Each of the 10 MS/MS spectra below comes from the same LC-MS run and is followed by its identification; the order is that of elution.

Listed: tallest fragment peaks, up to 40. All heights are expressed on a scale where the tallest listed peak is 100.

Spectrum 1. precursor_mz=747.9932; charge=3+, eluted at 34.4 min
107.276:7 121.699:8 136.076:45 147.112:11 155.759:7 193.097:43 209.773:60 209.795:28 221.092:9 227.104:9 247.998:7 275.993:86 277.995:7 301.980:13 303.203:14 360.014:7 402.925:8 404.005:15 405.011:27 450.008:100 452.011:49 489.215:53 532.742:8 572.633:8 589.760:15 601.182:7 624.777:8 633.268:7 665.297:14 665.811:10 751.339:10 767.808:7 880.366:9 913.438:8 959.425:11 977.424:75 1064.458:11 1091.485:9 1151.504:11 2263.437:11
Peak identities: 147.11: y1 +K; 303.20: y3 +GV; 751.34: y7; 880.37: y8 +E; 977.42: y9 +P; 489.22: y9 2+; 1064.46: y10 +S; 532.74: y10 2+; 1151.50: y11 +S; 221.09: b2 +GY; 1091.49: b9; 589.76: b10 2+ +S; 633.27: b11 2+ +S; 959.43: y9-H2O; 193.10: a2; 227.10: int(PE); 136.08: immonium Y
Top candidate: GYSHKPEEYSSPEDM[Oxidation]AN[Deamidated]GVK (strong)

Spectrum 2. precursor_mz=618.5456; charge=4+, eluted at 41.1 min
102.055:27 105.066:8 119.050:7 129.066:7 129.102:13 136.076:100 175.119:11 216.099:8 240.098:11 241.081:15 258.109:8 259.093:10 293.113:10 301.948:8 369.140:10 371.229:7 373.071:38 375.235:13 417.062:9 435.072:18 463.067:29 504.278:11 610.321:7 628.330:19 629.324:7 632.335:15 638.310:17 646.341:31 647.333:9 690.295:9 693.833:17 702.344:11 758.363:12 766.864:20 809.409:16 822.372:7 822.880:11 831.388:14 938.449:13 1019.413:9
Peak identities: 175.12: y1 +R; 375.24: y3 +SL; 504.28: y4 +E; 632.34: y5 +Q; 638.31: y10 2+; 702.34: y11 2+ +Q; 766.86: y12 2+ +E; 831.39: y13 2+ +E; 371.23: b3 +KIE; 646.34: b6 +SST; 809.41: b7 +Y; 938.45: b8 +E; 693.83: y11-NH3 2+; 822.37: y13-H2O 2+; 822.88: y13-NH3 2+; 628.33: b6-H2O; 240.10: int(EQ-H2O); 241.08: int(EE-H2O); 258.11: int(EQ); 259.09: int(EE); 293.11: int(YE); 102.06: immonium E; 136.08: immonium Y
Top candidate: KIESSTYEEQEEEQKQESLR at M+1 (very strong)

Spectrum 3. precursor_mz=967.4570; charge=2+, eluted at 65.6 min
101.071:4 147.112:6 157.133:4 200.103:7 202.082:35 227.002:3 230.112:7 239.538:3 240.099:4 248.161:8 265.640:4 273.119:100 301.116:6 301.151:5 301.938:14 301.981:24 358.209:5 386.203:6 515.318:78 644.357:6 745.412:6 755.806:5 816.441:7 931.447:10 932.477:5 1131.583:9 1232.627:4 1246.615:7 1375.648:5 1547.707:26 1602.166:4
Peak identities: 147.11: y1 +K; 248.16: y2 +T; 515.32: y5 +PGL; 644.36: y6 +E; 745.41: y7 +T; 816.44: y8 +A; 1131.58: y11 +SLD; 1246.62: y12 +D; 1375.65: y13 +E; 1547.71: y15 +GD; 202.08: b2 +SN; 273.12: b3 +A; 386.20: b4 +L; 358.21: a4
Top candidate: SNALGDEDSLDATEPGLTK at M+1 (very strong)

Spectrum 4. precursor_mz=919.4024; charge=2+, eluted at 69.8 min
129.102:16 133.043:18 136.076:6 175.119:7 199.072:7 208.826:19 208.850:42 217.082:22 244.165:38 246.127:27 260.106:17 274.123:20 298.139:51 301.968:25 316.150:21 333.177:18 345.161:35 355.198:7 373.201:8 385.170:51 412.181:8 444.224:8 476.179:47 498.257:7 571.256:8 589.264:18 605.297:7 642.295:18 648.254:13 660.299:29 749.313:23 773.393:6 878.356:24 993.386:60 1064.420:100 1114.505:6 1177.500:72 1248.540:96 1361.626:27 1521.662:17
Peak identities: 244.17: y2 +PK; 749.31: y6; 878.36: y7 +E; 993.39: y8 +D; 1064.42: y9 +A; 1177.50: y10 +L; 1248.54: y11 +A; 1361.63: y12 +I; 1521.66: y13 +C[Carbamidomethyl]; 217.08: b2 +DT; 316.15: b3 +V; 476.18: b4 +C[Carbamidomethyl]; 589.26: b5 +I; 660.30: b6 +A; 773.39: b7 +L; 129.10: y1-H2O; 355.20: y3-H2O; 199.07: b2-H2O; 298.14: b3-H2O; 571.26: b5-H2O; 642.30: b6-H2O; 246.13: int(C[Carbamidomethyl]I-CO); 260.11: int(VC[Carbamidomethyl]); 274.12: int(C[Carbamidomethyl]I); 345.16: int(C[Carbamidomethyl]IA); 444.22: int(VC[Carbamidomethyl]IA); 133.04: immonium C(cam)
Top candidate: DTVC[Carbamidomethyl]IALADETC[Carbamidomethyl]DEPK at M+1 (very strong)

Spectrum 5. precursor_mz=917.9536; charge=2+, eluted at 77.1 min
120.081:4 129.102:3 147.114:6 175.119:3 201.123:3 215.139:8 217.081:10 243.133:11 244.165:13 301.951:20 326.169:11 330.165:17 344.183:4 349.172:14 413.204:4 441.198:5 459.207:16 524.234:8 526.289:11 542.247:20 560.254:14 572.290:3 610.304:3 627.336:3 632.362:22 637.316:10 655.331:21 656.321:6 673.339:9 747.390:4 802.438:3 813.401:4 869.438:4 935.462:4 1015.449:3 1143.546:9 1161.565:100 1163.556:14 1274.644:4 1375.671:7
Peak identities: 147.11: y1 +K; 349.17: y3 +SD; 632.36: y6 +GLI; 747.39: y7 +N[Deamidated]; 935.46: y9 +TS; 1161.57: y11 +PE; 1274.64: y12 +L; 1375.67: y13 +T; 217.08: b2 +TD; 330.17: b3 +L; 459.21: b4 +E; 560.25: b5 +T; 673.34: b6 +L; 129.10: y1-H2O; 1143.55: y11-H2O; 572.29: y11-H2O 2+; 441.20: b4-H2O; 542.25: b5-H2O; 655.33: b6-H2O; 201.12: int(IS); 215.14: int(TL); 243.13: int(LE); 326.17: int(LET-H2O); 344.18: int(LET)
Top candidate: TDLETLPETSN[Deamidated]GLISDK at M+1 (strong)

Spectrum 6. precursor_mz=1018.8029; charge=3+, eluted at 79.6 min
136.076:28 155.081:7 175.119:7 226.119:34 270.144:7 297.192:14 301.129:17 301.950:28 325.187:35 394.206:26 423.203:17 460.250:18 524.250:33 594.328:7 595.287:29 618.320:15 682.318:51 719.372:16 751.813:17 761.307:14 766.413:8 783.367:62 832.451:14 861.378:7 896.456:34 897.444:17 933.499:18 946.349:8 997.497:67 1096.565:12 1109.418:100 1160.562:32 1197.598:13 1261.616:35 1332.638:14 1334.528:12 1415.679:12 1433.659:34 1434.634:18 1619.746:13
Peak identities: 175.12: y1 +R; 423.20: y3 +TM[Oxidation]; 524.25: y4 +T; 595.29: y5 +A; 682.32: y6 +S; 783.37: y7 +T; 896.46: y8 +L; 997.50: y9 +T; 1160.56: y10 +Y; 1261.62: y11 +T; 1332.64: y12 +A; 301.13: b2 +YH; 946.35: b9; 1109.42: b10 +Y; 1334.53: b13 +PGA; 460.25: y4-CH4SO; 618.32: y6-CH4SO; 719.37: y7-CH4SO; 832.45: y8-CH4SO; 933.50: y9-CH4SO; 1096.57: y10-CH4SO; 1415.68: y13-H2O; 751.81: b15-H2O 2+; 155.08: int(PG); 226.12: int(PGA); 325.19: int(PGAV); 136.08: immonium Y
Top candidate: YHSADGEEGYPGAVSVTATYTLTSATTM[Oxidation]R at M+2 (very strong)

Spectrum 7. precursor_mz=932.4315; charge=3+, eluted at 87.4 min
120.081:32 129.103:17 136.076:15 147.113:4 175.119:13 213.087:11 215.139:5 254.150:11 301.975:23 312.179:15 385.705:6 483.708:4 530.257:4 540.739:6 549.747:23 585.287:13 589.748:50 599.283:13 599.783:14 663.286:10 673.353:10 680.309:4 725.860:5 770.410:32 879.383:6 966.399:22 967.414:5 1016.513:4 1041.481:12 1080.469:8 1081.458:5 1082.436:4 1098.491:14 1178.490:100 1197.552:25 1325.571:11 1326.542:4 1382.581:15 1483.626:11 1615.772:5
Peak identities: 175.12: y1 +R; 312.18: y2 +H; 879.38: y7; 966.40: y8 +S; 483.71: y8 2+; 1081.46: y9 +D; 1178.49: y10 +P; 589.75: y10 2+; 1325.57: y11 +F; 663.29: y11 2+; 1382.58: y12 +G; 1483.63: y13 +T; 680.31: b6; 1041.48: b9 +TM[Oxidation]L; 1098.49: b10 +G; 549.75: b10 2+; 1197.55: b11 +V; 599.28: b11 2+; 1615.77: b15; 1080.47: b10-H2O; 540.74: b10-H2O 2+; 725.86: b14-H2O 2+; 213.09: int(PD); 215.14: int(LT); 120.08: immonium F; 136.08: immonium Y; 599.78: b11 2+ isotope
Top candidate: EGENHLTM[Oxidation]LGVLTGFPDSGSYMEHR at M+2 (very strong)

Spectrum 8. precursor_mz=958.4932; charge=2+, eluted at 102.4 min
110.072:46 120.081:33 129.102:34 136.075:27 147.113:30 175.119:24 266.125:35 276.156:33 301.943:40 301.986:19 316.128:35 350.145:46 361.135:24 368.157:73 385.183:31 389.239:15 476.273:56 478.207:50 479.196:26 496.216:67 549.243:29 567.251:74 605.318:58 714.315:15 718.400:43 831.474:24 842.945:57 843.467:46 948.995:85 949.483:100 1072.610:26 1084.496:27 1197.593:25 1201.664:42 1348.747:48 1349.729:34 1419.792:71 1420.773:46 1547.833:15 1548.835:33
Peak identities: 147.11: y1 +K; 276.16: y2 +E; 389.24: y3 +L; 476.27: y4 +S; 605.32: y5 +E; 718.40: y6 +I; 831.47: y7 +L; 1072.61: y9 +QL; 1201.66: y10 +E; 1348.75: y11 +F; 1419.79: y12 +A; 1547.83: y13 +Q; 842.95: y14 2+ +H; 368.16: b3 +ETH; 496.22: b4 +Q; 567.25: b5 +A; 714.32: b6 +F; 1084.50: b9 +EQL; 1197.59: b10 +L; 129.10: y1-H2O; 350.15: b3-H2O; 478.21: b4-H2O; 479.20: b4-NH3; 549.24: b5-H2O; 949.00: precursor-H2O 2+; 949.48: precursor-NH3 2+; 266.13: int(HQ); 110.07: immonium H; 120.08: immonium F; 1548.84: y13 isotope
Top candidate: ETHQAFEQLLIESLEK at M+1 (very strong)

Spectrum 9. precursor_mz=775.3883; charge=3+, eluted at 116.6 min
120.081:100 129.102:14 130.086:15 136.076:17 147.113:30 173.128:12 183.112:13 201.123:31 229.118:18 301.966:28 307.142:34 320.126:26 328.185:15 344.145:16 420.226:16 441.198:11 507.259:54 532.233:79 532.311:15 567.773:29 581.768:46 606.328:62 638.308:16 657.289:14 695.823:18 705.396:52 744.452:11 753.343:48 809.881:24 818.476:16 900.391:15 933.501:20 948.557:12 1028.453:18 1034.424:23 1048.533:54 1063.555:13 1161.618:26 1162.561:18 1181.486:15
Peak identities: 147.11: y1 +K; 307.14: y2 +C[Carbamidomethyl]; 420.23: y3 +L; 507.26: y4 +S; 606.33: y5 +V; 705.40: y6 +V; 818.48: y7 +L; 933.50: y8 +D; 1048.53: y9 +D; 1161.62: y10 +L; 201.12: b2 +IS; 532.23: b9 2+; 581.77: b10 2+ +V; 638.31: b11 2+ +L; 695.82: b12 2+ +D; 753.34: b13 2+ +D; 809.88: b14 2+ +L; 129.10: y1-H2O; 130.09: y1-NH3; 183.11: b2-H2O; 173.13: a2; 229.12: int(LD); 328.19: int(DVL); 344.15: int(EDV)
Top candidate: ISAC[Carbamidomethyl]HHLEDVLDDLVVSLC[Carbamidomethyl]K at M+1 (very strong)

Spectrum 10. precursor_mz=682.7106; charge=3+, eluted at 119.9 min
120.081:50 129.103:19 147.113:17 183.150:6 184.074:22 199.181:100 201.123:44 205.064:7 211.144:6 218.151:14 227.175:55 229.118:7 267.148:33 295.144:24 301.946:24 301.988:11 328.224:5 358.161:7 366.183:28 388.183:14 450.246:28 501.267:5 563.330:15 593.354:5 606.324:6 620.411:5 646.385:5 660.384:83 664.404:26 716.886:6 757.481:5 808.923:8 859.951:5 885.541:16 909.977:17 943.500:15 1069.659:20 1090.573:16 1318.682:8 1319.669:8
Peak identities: 147.11: y1 +K; 218.15: y2 +A; 606.32: y6; 943.50: y9 +HTV; 1090.57: y10 +F; 1318.68: y12 +DI; 808.92: y15 2+ +NAI; 909.98: y17 2+ +TT; 227.18: b2 +IL; 328.22: b3 +T; 129.10: y1-H2O; 201.12: y2-NH3; 199.18: a2; 229.12: int(ID); 388.18: int(TTNA); 120.08: immonium F
Top candidate: ILTTNAIDIFHTVVSAMAK at M+1 (very strong)

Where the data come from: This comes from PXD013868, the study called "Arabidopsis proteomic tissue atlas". Material from Arabidopsis thaliana was analysed. Sample details: strain: Columbia-0; genotype: wild type. Cleavage enzyme: trypsin. The instrument was Q Exactive HF, and the fragmentation method was HCD.